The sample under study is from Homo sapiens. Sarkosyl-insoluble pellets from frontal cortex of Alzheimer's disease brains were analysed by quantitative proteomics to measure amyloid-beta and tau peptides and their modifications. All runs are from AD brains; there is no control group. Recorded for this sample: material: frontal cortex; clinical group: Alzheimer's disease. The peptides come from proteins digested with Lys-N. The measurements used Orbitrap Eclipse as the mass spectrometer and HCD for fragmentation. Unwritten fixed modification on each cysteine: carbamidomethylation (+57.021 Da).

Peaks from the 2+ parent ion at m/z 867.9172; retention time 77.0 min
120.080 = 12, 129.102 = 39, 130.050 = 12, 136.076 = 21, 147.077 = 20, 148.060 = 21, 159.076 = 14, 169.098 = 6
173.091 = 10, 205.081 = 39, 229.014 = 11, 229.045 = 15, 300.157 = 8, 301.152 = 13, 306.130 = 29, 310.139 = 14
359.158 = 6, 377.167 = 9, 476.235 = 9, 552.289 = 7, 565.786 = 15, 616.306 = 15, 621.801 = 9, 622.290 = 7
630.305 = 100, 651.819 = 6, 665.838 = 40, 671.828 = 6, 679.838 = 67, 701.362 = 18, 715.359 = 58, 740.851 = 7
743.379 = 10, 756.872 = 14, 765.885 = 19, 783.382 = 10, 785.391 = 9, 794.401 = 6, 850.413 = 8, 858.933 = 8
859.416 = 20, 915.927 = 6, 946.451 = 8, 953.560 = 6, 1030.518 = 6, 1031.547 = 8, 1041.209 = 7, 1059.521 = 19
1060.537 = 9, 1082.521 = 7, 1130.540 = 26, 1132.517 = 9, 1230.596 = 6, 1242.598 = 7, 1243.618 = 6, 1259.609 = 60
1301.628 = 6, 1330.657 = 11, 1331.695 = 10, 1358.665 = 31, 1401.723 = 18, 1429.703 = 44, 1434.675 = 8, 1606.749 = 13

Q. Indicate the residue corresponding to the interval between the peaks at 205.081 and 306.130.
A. The spacing comes out at 101.049. That corresponds to threonine (T), residue mass 101.048.

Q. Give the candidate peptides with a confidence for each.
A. KGDYYRYLAEVATGE, near certain, 99%

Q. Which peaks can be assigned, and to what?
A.
| m/z | ion |
|---|---|
| 148.060 | y1 |
| 205.081 | y2 |
| 306.130 | y3 |
| 377.167 | y4 |
| 476.235 | y5 |
| 1434.675 | y12 |
| 1606.749 | y14 |
| 301.152 | b3 |
| 783.382 | b6 |
| 946.451 | b7 |
| 1059.521 | b8 |
| 1130.540 | b9 |
| 565.786 | b9++ |
| 1259.609 | b10 |
| 630.305 | b10++ |
| 1358.665 | b11 |
| 679.838 | b11++ |
| 1429.703 | b12 |
| 715.359 | b12++ |
| 765.885 | b13++ |
| 794.401 | b14++ |
| 130.050 | y1-H2O |
| 359.158 | y4-H2O |
| 169.098 | b2-NH3 |
| 1242.598 | b10-NH3 |
| 621.801 | b10-NH3++ |
| 756.872 | b13-H2O++ |
| 785.391 | b14-H2O++ |
| 1401.723 | a12 |
| 859.416 | p-NH3++ |
| 159.076 | TG internal |
| 173.091 | AT internal |
| 300.157 | AEV internal |
| 136.076 | imm Y |

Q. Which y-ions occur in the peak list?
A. y1, y2, y3, y4, y5, y12 and y14.

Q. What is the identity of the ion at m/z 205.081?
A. Peak m/z 205.081 -> y2: the last 2 residues (GE), charge 1+.

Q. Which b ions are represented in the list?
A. b3, b6, b7, b8, b9, b10, b11, b12, b13 and b14.

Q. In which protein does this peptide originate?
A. 14-3-3 protein gamma (YWHAG, P61981), residues 127 to 141.